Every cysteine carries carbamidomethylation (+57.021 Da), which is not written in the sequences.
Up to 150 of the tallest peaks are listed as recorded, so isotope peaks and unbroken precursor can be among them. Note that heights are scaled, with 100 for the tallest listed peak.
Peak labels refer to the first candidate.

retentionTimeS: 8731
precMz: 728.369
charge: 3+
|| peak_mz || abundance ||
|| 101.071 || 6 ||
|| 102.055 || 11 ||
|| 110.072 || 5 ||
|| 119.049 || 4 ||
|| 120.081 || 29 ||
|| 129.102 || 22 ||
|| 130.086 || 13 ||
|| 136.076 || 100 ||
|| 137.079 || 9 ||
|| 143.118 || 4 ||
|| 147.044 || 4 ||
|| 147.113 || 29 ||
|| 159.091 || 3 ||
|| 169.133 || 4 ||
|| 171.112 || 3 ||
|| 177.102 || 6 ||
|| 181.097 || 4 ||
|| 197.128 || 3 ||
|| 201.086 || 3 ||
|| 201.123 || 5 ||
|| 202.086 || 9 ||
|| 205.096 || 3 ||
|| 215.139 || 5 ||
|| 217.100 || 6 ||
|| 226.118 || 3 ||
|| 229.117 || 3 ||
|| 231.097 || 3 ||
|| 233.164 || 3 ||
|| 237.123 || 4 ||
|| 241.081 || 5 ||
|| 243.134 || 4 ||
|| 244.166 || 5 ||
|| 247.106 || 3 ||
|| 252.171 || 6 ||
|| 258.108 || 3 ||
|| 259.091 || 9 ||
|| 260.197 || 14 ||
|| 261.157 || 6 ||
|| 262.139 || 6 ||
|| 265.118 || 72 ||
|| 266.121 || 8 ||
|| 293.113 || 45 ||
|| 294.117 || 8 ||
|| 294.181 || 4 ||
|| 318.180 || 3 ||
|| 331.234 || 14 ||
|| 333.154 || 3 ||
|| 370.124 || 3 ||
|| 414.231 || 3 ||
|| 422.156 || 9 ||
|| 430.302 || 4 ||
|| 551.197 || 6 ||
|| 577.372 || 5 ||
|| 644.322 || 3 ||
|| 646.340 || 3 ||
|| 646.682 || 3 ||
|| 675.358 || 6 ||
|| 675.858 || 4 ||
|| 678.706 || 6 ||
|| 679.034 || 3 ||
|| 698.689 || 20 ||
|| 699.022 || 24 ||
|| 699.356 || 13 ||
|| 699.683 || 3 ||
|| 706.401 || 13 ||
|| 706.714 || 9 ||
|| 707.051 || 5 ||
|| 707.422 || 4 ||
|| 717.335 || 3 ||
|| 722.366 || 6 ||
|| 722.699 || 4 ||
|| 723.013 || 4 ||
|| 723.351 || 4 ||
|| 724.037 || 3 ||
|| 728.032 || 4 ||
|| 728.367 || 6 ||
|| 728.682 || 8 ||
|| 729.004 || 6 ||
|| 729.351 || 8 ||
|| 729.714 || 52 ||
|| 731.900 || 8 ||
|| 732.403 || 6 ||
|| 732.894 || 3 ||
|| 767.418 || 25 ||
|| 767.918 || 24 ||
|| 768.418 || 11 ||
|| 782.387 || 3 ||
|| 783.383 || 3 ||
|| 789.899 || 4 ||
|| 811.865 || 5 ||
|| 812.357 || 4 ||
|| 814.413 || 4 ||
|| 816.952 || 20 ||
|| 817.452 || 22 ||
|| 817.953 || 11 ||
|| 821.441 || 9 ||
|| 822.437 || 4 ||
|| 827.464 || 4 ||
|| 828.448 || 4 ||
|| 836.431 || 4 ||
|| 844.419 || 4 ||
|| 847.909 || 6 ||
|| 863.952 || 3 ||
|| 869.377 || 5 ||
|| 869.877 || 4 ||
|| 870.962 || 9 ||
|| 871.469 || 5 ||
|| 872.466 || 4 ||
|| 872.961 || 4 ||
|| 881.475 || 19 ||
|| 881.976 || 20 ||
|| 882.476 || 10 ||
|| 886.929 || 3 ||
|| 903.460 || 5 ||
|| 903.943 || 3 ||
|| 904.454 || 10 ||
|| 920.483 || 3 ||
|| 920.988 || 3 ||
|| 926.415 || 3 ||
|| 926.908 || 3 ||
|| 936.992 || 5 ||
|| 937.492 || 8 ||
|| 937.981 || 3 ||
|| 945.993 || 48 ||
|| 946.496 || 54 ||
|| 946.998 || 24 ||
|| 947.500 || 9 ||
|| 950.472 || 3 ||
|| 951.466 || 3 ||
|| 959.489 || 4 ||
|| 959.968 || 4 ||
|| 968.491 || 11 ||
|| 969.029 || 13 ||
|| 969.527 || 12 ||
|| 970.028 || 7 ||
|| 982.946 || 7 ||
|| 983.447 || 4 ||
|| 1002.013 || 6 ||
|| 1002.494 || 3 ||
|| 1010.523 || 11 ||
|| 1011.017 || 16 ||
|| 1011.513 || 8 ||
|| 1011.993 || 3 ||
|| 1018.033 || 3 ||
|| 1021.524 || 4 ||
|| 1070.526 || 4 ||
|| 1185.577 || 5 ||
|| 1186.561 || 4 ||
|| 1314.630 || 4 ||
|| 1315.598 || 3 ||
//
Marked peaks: 147.11 (y1 +K), 260.20 (y2 +L), 331.23 (y3 +A), 430.30 (y4 +V), 577.37 (y5 +F), 821.44 (y7 +N[Deamidated]E), 1021.52 (y9 +AE), 675.36 (y12(2+) +RAT), 731.90 (y13(2+) +L), 767.42 (y14(2+) +A), 816.95 (y15(2+) +V), 881.48 (y16(2+) +E), 945.99 (y17(2+) +E), 1010.52 (y18(2+) +E), 293.11 (b2 +YE), 422.16 (b3 +E), 551.20 (b4 +E), 129.10 (y1-H2O), 130.09 (y1-NH3), 936.99 (y17-H2O(2+)), 265.12 (a2), 722.37 (p-H2O(3+)), 728.37 (p(3+)), 143.12 (int. VA-CO), 171.11 (int. VA), 201.09 (int. AE), 201.12 (int. EV-CO), 229.12 (int. EV), 231.10 (int. EE-CO), 241.08 (int. EE-H2O), 259.09 (int. EE), 318.18 (int. FVA), 102.06 (imm. E), 120.08 (imm. F), 136.08 (imm. Y), 137.08 (imm. Y+i), 266.12 (a2+i), 294.12 (b2+i), 675.86 (y12(2+)+i), 722.70 (p-H2O(3+)+i), 732.40 (y13(2+)+i), 767.92 (y14(2+)+i), 768.42 (y14(2+)+2i), 817.45 (y15(2+)+i), 817.95 (y15(2+)+2i), 822.44 (y7+i), 881.98 (y16(2+)+i), 882.48 (y16(2+)+2i), 937.49 (y17-H2O(2+)+i), 946.50 (y17(2+)+i), 947.00 (y17(2+)+2i), 947.50 (y17(2+)+3i), 1011.02 (y18(2+)+i), 1011.51 (y18(2+)+2i)
Proposed sequence: YEEEVALRATAEN[Deamidated]EFVALK, probability 0.99
Modified residues: deamidation on N13
Share of listed intensity explained: 61%
Bonds covered: 14 of 18
Measured neutral mass: 2182.085 Da
Order not shown by the fragments: R8-T10, A11-E12, N13-E14

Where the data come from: The sample was obtained from Homo sapiens. The sample: material: colorectal tissue, microdissected cells (FFPE); clinical group: adenoma. The proteins underwent trypsin digestion. Fragmentation by HCD.